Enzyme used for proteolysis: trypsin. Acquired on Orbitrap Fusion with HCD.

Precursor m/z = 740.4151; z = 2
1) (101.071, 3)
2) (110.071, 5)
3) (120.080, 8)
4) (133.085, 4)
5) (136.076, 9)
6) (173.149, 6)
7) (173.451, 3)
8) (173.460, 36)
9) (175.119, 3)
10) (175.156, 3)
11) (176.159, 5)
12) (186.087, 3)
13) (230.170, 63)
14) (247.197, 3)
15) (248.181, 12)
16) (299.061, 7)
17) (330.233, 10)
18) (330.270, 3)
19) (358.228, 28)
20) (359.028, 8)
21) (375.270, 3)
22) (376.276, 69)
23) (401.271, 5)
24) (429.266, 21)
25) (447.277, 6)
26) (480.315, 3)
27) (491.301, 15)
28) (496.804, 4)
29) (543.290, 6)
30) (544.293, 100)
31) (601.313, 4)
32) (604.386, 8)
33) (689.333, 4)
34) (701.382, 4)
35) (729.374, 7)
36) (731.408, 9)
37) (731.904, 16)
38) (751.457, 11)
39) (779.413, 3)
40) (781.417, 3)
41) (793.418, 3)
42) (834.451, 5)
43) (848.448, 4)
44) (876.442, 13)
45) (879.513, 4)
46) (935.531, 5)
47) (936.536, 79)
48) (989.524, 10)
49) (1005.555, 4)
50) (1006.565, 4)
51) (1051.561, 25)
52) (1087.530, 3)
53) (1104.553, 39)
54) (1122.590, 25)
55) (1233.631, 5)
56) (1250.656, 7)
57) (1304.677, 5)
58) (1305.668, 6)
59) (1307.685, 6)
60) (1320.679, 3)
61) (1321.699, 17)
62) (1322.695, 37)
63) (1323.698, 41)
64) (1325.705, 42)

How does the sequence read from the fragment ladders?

At charge 2+, a precursor m/z of 740.4151 gives a neutral mass of 1478.816 Da.

y series | from C-terminus | start H2O + H+ (19.018):
y1 376.276: +357.258 = K(+229.16)
y2 491.301: +115.025 = D
y3 604.386: +113.085 = L/I
y4 751.457: +147.071 = F
y5 879.513: +128.056 = Q
y6 936.536: +57.023 = G
y7 1051.561: +115.025 = tentatively D
y8 1122.590: +71.029 = A
Delta mass, final y ion to intact peptide (MH+): 357.23 = Q with the terminal +229.16

b-ion series, N-terminus onward, starting at 1.007 (a proton):
b1 358.228: +357.221 = Q with the terminal +229.16
b2 429.266: +71.038 = A
b3 544.293: +115.027 = tentatively D
b4 601.313: +57.020 = G
b5 729.374: +128.061 = Q
b6 876.442: +147.068 = F
b7 989.524: +113.082 = L/I
b8 1104.553: +115.029 = D
Going from the last b ion to the whole peptide (MH+ minus water): 357.26 = K(+229.16)

The steps fix (+229.16)-QA[115.027]GQFLDK(+229.16), where a mass stands for residues that they leave open. L = Leu or Ile.

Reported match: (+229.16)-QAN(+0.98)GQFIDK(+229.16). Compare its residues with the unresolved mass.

115.027 = N(+0.98) (calculated 115.027)
Whole peptide: calculated 1478.813 Da, measured 1478.816.

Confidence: almost certain
Fragment ions:
  101.071 imm(Q)
  120.080 imm(F)
  186.087 int(GQ)
  230.170 whole tag
  330.233 a1
  358.228 b1
  376.276 y1
  401.271 a2
  429.266 b2
  491.301 y2
  544.293 b3
  601.313 b4
  604.386 y3
  701.382 a5
  729.374 b5
  731.408 precursor-H2O^2
  731.904 precursor-NH3^2
  751.457 y4
  848.448 a6
  876.442 b6
  879.513 y5
  936.536 y6
  989.524 b7
  1051.561 y7
  1087.530 b8-NH3
  1104.553 b8
  1122.590 y8